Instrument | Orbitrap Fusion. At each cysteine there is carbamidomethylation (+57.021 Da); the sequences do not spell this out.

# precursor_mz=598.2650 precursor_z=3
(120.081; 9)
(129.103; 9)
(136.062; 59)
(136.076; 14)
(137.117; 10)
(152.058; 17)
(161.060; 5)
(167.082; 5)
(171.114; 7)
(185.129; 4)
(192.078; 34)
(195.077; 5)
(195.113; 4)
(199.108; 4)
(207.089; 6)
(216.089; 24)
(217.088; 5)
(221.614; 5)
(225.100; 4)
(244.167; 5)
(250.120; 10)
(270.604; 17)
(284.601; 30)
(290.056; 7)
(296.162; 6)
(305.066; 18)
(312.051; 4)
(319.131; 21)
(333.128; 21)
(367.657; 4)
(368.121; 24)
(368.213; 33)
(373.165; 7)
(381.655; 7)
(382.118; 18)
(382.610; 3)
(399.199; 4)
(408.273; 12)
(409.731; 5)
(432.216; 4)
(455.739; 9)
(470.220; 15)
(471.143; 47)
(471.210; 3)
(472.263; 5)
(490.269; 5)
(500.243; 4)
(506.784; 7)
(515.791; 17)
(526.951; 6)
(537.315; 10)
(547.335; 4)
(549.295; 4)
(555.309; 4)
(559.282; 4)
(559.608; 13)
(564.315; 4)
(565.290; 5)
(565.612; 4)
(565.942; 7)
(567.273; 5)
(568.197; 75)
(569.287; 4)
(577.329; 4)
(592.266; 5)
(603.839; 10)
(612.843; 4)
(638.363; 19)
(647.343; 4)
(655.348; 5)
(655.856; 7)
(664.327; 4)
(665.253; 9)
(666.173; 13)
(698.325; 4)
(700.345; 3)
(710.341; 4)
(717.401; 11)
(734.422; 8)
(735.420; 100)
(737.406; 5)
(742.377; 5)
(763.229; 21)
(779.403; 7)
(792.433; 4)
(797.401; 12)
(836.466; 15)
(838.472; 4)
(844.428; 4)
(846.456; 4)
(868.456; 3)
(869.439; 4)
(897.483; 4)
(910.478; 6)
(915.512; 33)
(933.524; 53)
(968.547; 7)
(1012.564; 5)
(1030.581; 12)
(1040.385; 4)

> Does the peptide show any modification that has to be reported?
Yes. Present: phosphorylation on S2, phosphorylation on S4, a heavy SILAC label on R14 and a heavy SILAC label on K15.

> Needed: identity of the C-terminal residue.
That is lysine (K).

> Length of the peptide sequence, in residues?
It has 15 residues.

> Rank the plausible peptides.
HS(ph)PS(ph)PPPPTPTESR(+10)K(+8) (near certain)

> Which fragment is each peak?
137.117 = y1-H2O, 171.114 = PT-CO internal, 195.113 = PP internal, 199.108 = PT internal, 207.089 = b2-H3PO4, 217.088 = ES internal, 284.601 = b5-H3PO4²⁺, 296.162 = PPT internal, 305.066 = b2, 333.128 = b6-H3PO4²⁺, 368.213 = y6²⁺, 381.655 = b7-H3PO4²⁺, 382.118 = b6²⁺, 408.273 = y3, 409.731 = y7-H2O²⁺, 471.143 = b4-H3PO4, 490.269 = PPPPT internal, 506.784 = y9-H2O²⁺, 515.791 = y9²⁺, 537.315 = y4, 555.309 = y10-H2O²⁺, 564.315 = y10²⁺, 565.612 = precursor-H3PO4³⁺, 565.942 = precursor-H3PO4³⁺ 13C, 568.197 = b5-H3PO4, 592.266 = precursor-H2O³⁺, 603.839 = y11-H2O²⁺, 612.843 = y11²⁺, 638.363 = y5, 665.253 = b6-H3PO4, 666.173 = b5, 717.401 = y6-H2O, 735.420 = y6, 763.229 = b6, 836.466 = y7, 915.512 = y8-H2O, 933.524 = y8, 1012.564 = y9-H2O, 1030.581 = y9